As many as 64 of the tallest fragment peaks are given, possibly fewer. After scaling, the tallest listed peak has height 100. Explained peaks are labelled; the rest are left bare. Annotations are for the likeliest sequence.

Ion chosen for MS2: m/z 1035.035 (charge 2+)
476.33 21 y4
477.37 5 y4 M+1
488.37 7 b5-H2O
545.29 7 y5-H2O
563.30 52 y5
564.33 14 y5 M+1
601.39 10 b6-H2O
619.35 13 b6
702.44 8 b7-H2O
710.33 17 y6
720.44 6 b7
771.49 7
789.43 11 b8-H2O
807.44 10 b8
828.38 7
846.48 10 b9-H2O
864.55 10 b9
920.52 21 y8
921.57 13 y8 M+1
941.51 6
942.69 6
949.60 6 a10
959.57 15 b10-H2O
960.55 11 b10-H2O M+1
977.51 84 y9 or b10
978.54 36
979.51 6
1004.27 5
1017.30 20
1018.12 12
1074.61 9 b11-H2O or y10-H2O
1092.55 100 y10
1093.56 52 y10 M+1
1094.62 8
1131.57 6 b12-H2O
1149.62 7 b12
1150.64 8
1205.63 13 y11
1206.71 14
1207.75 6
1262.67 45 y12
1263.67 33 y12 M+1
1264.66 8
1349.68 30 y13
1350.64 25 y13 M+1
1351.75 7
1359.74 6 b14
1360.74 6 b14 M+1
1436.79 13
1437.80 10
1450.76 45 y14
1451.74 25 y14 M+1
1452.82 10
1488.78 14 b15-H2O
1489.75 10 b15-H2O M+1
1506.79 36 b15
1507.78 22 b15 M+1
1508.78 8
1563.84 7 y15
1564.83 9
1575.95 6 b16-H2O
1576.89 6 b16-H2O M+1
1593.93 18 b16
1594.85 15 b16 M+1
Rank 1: SGLTFITSGIDGPLFSPTMK
Posterior probability: 0.99
Other contenders: none found
Mods: none; Elemental formula: C94H149N21O29S; Calculated mass: 2068.0551 Da; Explained intensity: 81%; Bond coverage: 10 of 19; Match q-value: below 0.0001; Observed mass: 2068.055 Da; Residues whose order the peaks leave open: S1-F5, D11-G12, P13-L14, P17-K20

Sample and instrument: The sample analysed here came from Magallana gigas. Sample details: material: gill mitochondria; extract: phosphoprotein-enriched mitochondrial proteins. Digestion: trypsin. The fragment scans are low resolution (about ±0.5 m/z).